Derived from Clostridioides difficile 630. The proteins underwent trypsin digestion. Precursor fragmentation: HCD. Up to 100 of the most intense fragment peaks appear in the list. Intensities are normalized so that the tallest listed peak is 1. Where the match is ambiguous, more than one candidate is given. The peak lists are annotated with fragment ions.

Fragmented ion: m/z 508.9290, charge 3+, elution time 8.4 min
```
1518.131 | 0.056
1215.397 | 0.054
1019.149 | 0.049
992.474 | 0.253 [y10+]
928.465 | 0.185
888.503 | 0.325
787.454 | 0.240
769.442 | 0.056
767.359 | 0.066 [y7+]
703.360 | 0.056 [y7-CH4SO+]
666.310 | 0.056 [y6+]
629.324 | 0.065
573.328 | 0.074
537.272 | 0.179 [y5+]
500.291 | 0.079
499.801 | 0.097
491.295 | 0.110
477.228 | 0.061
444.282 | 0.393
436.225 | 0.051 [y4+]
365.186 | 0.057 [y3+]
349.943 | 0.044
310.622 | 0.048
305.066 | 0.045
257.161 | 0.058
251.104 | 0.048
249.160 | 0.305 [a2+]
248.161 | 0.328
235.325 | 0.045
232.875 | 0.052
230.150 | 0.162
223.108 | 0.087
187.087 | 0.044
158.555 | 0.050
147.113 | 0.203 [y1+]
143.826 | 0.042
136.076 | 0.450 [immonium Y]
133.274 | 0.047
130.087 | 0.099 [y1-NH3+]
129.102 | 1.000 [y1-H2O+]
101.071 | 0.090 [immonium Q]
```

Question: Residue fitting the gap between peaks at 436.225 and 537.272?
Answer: Observed 101.047, residue mass 101.048, matched to threonine (T).

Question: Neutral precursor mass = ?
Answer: First m/z − 1.00728, then × 3: 1523.765 Da.

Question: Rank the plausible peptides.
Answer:
#1 LYKQPGATETAAM[Oxidation]K (99%)
Another precursor seems to contribute: KTETLPVTK (2+), giving b2+ 230.150, y2+ 248.161, y4+ 444.282, b5+ 573.328, b7+ 769.442, y7+ 787.454, y8+ 888.503